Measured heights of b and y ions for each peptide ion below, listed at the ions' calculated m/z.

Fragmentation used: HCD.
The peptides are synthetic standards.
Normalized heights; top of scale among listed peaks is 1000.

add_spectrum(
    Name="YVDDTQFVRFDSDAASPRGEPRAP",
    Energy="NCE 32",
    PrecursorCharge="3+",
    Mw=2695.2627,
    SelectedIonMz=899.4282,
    productMz=[116.071, 187.108, 263.139, 343.209, 440.262, 554.797, 655.826, 786.874, 1129.011, 1386.632, 1588.691],
    abundance=[44, 49, 45, 45, 671, 1000, 404, 51, 477, 102, 177],
    ann=["y1+", "y2+", "b2+", "y3+", "y4+", "y11++", "y13++", "y15++", "b20++", "b11+", "b13+"]
)

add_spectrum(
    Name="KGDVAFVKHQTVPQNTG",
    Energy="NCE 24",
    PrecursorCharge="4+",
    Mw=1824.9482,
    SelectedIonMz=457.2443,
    productMz=[177.087, 400.219, 404.556, 437.579, 452.574, 469.930, 471.256, 491.777, 512.616, 550.630, 555.289, 555.806, 584.313, 606.330, 618.325, 655.864, 704.391, 717.393, 768.420],
    abundance=[396, 388, 274, 498, 81, 263, 186, 101, 816, 816, 108, 74, 93, 284, 195, 1000, 139, 228, 364],
    ann=["y2+", "b4+", "b11+++", "b12+++", "y12+++", "b13+++", "b5+", "b9++", "b14+++", "b15+++", "y10++", "b10++", "b16+++", "b11++", "b6+", "b12++", "b13++", "b7+", "b14++"]
)

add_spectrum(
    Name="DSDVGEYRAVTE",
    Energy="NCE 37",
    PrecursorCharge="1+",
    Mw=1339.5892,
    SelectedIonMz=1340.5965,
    productMz=[148.060, 203.066, 249.108, 318.093, 417.162, 419.214, 474.183, 575.315, 603.226, 738.378, 766.289, 867.421, 922.390, 924.442, 993.427, 1023.511, 1092.496, 1138.537, 1193.543, 1225.570],
    abundance=[25, 86, 140, 603, 136, 12, 211, 113, 234, 632, 51, 29, 208, 81, 49, 1000, 32, 45, 43, 371],
    ann=["y1+", "b2+", "y2+", "b3+", "b4+", "y4+", "b5+", "y5+", "b6+", "y6+", "b7+", "y7+", "b8+", "y8+", "b9+", "y9+", "b10+", "y10+", "b11+", "y11+"]
)

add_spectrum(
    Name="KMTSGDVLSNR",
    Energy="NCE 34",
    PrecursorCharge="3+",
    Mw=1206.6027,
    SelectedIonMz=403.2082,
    productMz=[175.119, 181.099, 245.143, 260.143, 289.162, 361.190, 376.194, 448.222, 489.278, 505.244, 588.346, 620.271, 719.339],
    abundance=[748, 9, 31, 56, 90, 34, 1000, 16, 547, 54, 40, 382, 109],
    ann=["y1+", "b3++", "y4++", "b2+", "y2+", "b3+", "y3+", "b4+", "y4+", "b5+", "y5+", "b6+", "b7+"]
)

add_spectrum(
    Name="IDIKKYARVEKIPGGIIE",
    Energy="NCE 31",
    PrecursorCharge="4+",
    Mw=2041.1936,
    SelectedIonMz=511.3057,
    productMz=[148.060, 229.118, 261.145, 342.202, 448.938, 470.297, 486.633, 494.801, 518.984, 537.991, 544.335, 556.998, 567.673, 594.693, 598.392, 605.368, 608.856, 632.387, 643.710, 672.904, 729.446, 761.456, 777.972, 806.483, 826.503, 832.493, 834.993, 891.535, 988.594, 1087.662, 1216.705, 1344.800, 1457.884],
    abundance=[1000, 37, 89, 25, 1, 7, 7, 8, 75, 9, 4, 249, 1, 729, 13, 2, 13, 92, 4, 24, 82, 4, 32, 6, 4, 2, 83, 166, 4, 2, 4, 2, 1],
    ann=["y1+", "b2+", "y2+", "b3+", "b11+++", "b4+", "b12+++", "b8++", "b13+++", "b14+++", "b9++", "b15+++", "y15+++", "b16+++", "b5+", "y16+++", "b10++", "b17+++", "y17+++", "b11++", "b12++", "b6+", "b13++", "b14++", "y8+", "b7+", "b15++", "b16++", "b8+", "b9+", "b10+", "b11+", "b12+"]
)

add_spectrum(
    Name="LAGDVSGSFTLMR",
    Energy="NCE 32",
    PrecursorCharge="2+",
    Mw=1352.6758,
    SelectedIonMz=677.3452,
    productMz=[175.119, 185.128, 242.150, 306.159, 357.177, 419.243, 449.726, 456.245, 499.260, 520.291, 543.277, 585.285, 600.299, 667.360, 754.392, 811.413, 898.445, 997.514, 1048.531, 1112.541, 1169.562, 1240.599],
    abundance=[91, 301, 71, 39, 264, 39, 4, 37, 5, 54, 10, 3, 3, 78, 95, 381, 1000, 267, 8, 86, 385, 116],
    ann=["y1+", "b2+", "b3+", "y2+", "b4+", "y3+", "y8++", "b5+", "y9++", "y4+", "b6+", "y11++", "b7+", "y5+", "y6+", "y7+", "y8+", "y9+", "b11+", "y10+", "y11+", "y12+"]
)

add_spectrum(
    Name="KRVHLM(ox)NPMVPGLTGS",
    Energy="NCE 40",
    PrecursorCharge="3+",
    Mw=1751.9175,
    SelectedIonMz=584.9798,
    productMz=[106.050, 163.071, 261.169, 264.119, 285.203, 317.711, 391.229, 448.250, 496.777, 521.331, 531.277, 562.297, 611.831, 630.346, 634.415, 688.868, 781.450, 858.439, 895.493, 992.546, 1123.586, 1222.655],
    abundance=[605, 605, 54, 298, 53, 92, 92, 983, 989, 155, 241, 1000, 763, 69, 115, 182, 111, 57, 150, 40, 74, 127],
    ann=["y1+", "y2+", "b4++", "y3+", "b2+", "b5++", "b6++", "b7++", "b8++", "b4+", "y6+", "b9++", "b10++", "y7+", "b5+", "b12++", "b6+", "y9+", "b7+", "b8+", "b9+", "b10+"]
)

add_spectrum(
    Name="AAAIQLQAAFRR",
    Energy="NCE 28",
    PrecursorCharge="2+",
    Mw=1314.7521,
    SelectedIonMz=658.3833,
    productMz=[175.119, 214.119, 455.261, 495.286, 551.828, 587.346, 748.421, 989.564, 1141.648],
    abundance=[1000, 600, 152, 215, 427, 477, 176, 203, 280],
    ann=["y1+", "b3+", "b5+", "y8++", "y9++", "y10++", "y6+", "y8+", "b11+"]
)

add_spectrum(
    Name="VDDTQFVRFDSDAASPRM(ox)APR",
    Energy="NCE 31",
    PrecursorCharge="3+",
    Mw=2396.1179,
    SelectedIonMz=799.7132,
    productMz=[175.119, 215.103, 272.172, 330.130, 343.209, 372.203, 415.719, 431.177, 451.237, 486.756, 490.244, 559.236, 587.785, 645.299, 706.304, 713.318, 718.833, 748.836, 784.355, 954.448, 1087.531, 1223.569, 1425.628],
    abundance=[114, 50, 110, 61, 56, 57, 21, 52, 16, 1000, 20, 22, 311, 24, 26, 43, 65, 22, 26, 46, 23, 166, 375],
    ann=["y1+", "b2+", "y2+", "b3+", "y3+", "y6++", "y7++", "b4+", "y8++", "y9++", "y4+", "b5+", "y11++", "y12++", "b6+", "b12++", "y13++", "b13++", "b14++", "b17++", "y10+", "b10+", "b12+"]
)

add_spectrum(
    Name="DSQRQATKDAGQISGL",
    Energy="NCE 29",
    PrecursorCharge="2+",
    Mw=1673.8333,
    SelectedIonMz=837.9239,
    productMz=[132.102, 189.123, 276.155, 389.239, 458.236, 487.226, 515.749, 517.298, 551.268, 574.320, 579.779, 615.284, 643.808, 645.357, 672.865, 700.350, 743.866, 760.384, 772.377, 780.410, 787.369, 888.479, 915.464, 989.526, 1030.491, 1101.528, 1158.550, 1286.608, 1399.692],
    abundance=[53, 84, 209, 185, 49, 309, 180, 62, 126, 91, 91, 251, 900, 199, 47, 1000, 564, 116, 337, 592, 864, 156, 602, 107, 668, 295, 232, 274, 64],
    ann=["y1+", "y2+", "y3+", "y4+", "b8++", "b4+", "b9++", "y5+", "b10++", "y6+", "b11++", "b5+", "b12++", "y7+", "y13++", "b13++", "b14++", "y8+", "b15++", "y15++", "b7+", "y9+", "b8+", "y10+", "b9+", "b10+", "b11+", "b12+", "b13+"]
)

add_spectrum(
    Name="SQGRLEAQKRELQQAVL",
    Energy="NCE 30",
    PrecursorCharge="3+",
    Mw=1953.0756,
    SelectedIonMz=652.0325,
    productMz=[132.102, 216.098, 231.170, 336.177, 371.696, 435.725, 542.305, 577.823, 642.344, 671.347, 698.886, 742.384, 762.916, 826.945, 862.464, 870.443, 911.998],
    abundance=[97, 80, 172, 12, 21, 14, 95, 32, 44, 70, 70, 38, 265, 297, 1000, 32, 201],
    ann=["y1+", "b2+", "y2+", "b6++", "b7++", "b8++", "b5+", "b10++", "b11++", "b6+", "b12++", "b7+", "b13++", "b14++", "b15++", "b8+", "b16++"]
)

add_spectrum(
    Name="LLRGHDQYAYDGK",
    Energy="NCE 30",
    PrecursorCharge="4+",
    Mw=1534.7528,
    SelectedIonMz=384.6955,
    productMz=[147.113, 204.134, 241.616, 274.152, 289.182, 319.161, 346.696, 383.277, 410.725, 482.225, 492.257, 527.775, 553.262, 577.357, 692.384, 820.442],
    abundance=[111, 448, 38, 5, 40, 322, 258, 16, 1000, 286, 232, 54, 36, 68, 224, 100],
    ann=["y1+", "y2+", "y4++", "b7+++", "b5++", "y3+", "b6++", "b3+", "b7++", "y4+", "b8++", "b9++", "y5+", "b5+", "b6+", "b7+"]
)

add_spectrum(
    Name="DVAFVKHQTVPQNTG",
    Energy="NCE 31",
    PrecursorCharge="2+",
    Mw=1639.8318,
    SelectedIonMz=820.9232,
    productMz=[177.087, 215.103, 286.140, 291.130, 419.188, 433.208, 513.772, 516.241, 532.277, 611.833, 615.310, 675.862, 713.875, 732.883, 783.407, 925.489, 981.475, 1026.537, 1109.570, 1125.605, 1208.638, 1350.716, 1355.707],
    abundance=[28, 117, 190, 53, 40, 117, 10, 1000, 45, 18, 48, 45, 32, 50, 27, 81, 28, 78, 63, 605, 25, 22, 21],
    ann=["y2+", "b2+", "b3+", "y3+", "y4+", "b4+", "b9++", "y5+", "b5+", "b11++", "y6+", "b12++", "y13++", "b13++", "b14++", "b8+", "y9+", "b9+", "y10+", "b10+", "y11+", "b12+", "y12+"]
)

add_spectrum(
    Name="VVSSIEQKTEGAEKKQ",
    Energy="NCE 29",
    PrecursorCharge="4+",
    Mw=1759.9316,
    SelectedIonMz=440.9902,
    productMz=[147.076, 199.144, 266.658, 275.171, 286.176, 302.177, 330.687, 395.209, 403.266, 425.889, 445.733, 463.584, 492.595, 496.263, 509.780, 521.606, 532.309, 554.628, 573.809, 603.346, 638.331, 660.367, 694.873, 738.389, 743.891, 781.905, 789.410, 890.458, 1018.553, 1146.611, 1275.654],
    abundance=[440, 372, 9, 168, 14, 27, 150, 19, 134, 26, 55, 342, 244, 23, 172, 635, 100, 76, 256, 39, 1000, 228, 622, 396, 26, 294, 88, 132, 47, 15, 16],
    ann=["y1+", "b2+", "y4++", "y2+", "b3+", "y5++", "y6++", "y7++", "y3+", "y11+++", "y8++", "y12+++", "y13+++", "b14+++", "y9++", "y14+++", "y4+", "y15+++", "y10++", "y5+", "y11++", "y6+", "y12++", "y13++", "b14++", "y14++", "y7+", "y8+", "y9+", "y10+", "y11+"]
)